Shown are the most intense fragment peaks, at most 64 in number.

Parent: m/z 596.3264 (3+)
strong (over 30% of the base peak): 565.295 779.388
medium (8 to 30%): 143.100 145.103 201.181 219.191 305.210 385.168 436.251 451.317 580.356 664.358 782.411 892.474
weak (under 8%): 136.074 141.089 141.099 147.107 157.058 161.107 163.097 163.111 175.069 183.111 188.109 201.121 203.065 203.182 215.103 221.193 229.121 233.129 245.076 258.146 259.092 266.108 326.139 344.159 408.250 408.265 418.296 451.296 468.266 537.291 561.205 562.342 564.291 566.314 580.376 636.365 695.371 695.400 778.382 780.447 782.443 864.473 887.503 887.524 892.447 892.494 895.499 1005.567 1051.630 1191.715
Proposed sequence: (+304.21)-MEVDLLSDEK(+304.21)
Confidence in the match: 0.99
Modified residues: an iTRAQ 8-plex tag on the N-terminus and an iTRAQ 8-plex tag on K10; Formula: C63[13C]14H131N17[15N]2O26S; Calculated mass: 1785.9644 Da; Precursor error: -3.9 ppm; Matched intensity: 58%; Backbone bonds with an ion: 8 of 9; Species: Thermococcus eurythermalis; Residues whose order the peaks leave open: S7-D8
Fragment annotation: 451.317 y(1), 580.356 y(2), 782.411 y(4), 895.499 y(5), 436.251 b(1), 565.295 b(2), 664.358 b(3), 779.388 b(4), 892.474 b(5), 1005.567 b(6), 562.342 y(2)-H2O, 408.265 a(1), 537.291 a(2), 636.365 a(3), 864.473 a(5), 175.069 int(SD-CO), 183.111 int(LS-H2O), 201.121 int(LS), 203.065 int(SD), 215.103 int(VD), 245.076 int(DE), 305.210 cleaved tag

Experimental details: Taxonomy: Thermococcus eurythermalis. Cells lysed in urea/thiourea/CHAPS, reduced, alkylated, acetone precipitated, trypsin digested, 8-plex iTRAQ labelled, pooled, SCX fractionated into 20 fractions; nano-LC C18 35 min gradient, TripleTOF 5600 IDA. The sample: strain: A501; material: cells; medium: Thermococcales rich medium; genome: CP008887-CP008888. The digesting enzyme was trypsin. The data come from TripleTOF 5600.